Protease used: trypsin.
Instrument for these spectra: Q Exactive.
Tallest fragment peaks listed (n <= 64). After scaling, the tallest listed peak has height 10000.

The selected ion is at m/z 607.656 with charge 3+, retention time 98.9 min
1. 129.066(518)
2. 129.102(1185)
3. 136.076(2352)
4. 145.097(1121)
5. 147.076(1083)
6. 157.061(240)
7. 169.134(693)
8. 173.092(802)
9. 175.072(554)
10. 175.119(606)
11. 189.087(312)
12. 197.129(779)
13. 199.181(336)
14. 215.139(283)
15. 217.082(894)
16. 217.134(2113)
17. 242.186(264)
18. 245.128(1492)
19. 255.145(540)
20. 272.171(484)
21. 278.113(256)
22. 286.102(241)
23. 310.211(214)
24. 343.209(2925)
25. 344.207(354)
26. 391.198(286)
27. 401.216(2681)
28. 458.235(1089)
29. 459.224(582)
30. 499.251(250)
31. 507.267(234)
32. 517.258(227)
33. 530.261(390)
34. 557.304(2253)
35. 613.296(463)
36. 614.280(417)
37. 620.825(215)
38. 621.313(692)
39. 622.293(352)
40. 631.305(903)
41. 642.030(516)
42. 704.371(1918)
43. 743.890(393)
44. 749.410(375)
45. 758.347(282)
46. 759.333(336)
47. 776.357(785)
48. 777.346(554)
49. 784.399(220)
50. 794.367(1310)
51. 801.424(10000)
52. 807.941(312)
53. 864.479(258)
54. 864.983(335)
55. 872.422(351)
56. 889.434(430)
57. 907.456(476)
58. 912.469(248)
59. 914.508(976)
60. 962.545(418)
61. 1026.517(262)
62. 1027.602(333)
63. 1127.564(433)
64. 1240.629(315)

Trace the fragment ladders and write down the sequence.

The precursor at m/z 607.656, charge 3+, has a neutral mass of 1819.946 Da.

y series, C-terminal residue first, counted from water plus a proton (19.018):
y1 175.119: +156.101 = R
y2 272.171: +97.052 = P
y3 343.209: +71.038 = A
y4 458.235: +115.026 = D
y5 557.304: +99.069 = V
y6 704.371: +147.067 = F
y7 801.424: +97.053 = P
y8 914.508: +113.084 = L/I
y9 1027.602: +113.094 = L/I
Step from the final y ion to the whole peptide (MH+): 793.35 = a gap, left open

The b-ion series, read from the N-terminus, with a start of 1.007 (one proton):
b2 173.092: +172.085 = a mass that would fit A + T
b 517.258: +344.166 = a gap, left open
b 631.305: +114.047 = N
b 794.367: +163.062 = Y
b 907.456: +113.089 = L/I

Sequence with mass gaps: {172.085}{344.166}NYLLPFVDAPR. Any L could be I.

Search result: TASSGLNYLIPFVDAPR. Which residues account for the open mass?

The gap of 172.085 is TA, calculated 172.085.
The gap of 344.166 is SSGL, calculated 344.170.
Whole peptide: calculated 1819.947 Da, measured 1819.946.

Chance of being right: 99%
Peak labels: 175.119 = y1; 272.171 = y2; 343.209 = y3; 458.235 = y4; 557.304 = y5; 704.371 = y6; 801.424 = y7; 401.216 = y7²⁺; 914.508 = y8; 1027.602 = y9; 173.092 = b2; 517.258 = b6; 631.305 = b7; 794.367 = b8; 907.456 = b9; 255.145 = y2-NH3; 784.399 = y7-NH3; 499.251 = b6-H2O; 613.296 = b7-H2O; 614.280 = b7-NH3; 776.357 = b8-H2O; 777.346 = b8-NH3; 889.434 = b9-H2O; 145.097 = a2; 217.134 = int(PF-CO); 245.128 = int(PF); 278.113 = int(NY); 391.198 = int(LNY); 459.224 = int(PFVD); 530.261 = int(PFVDA); 136.076 = imm Y
Another precursor seems to contribute: SSSELPVLKFVLTNYKNFNAR, 4+, precursor 607.58. Ions: 175.072 = b2; 507.267 = y4; 621.313 = y5; 749.410 = y6; 912.469 = y7; 1026.517 = y8; 1127.564 = y9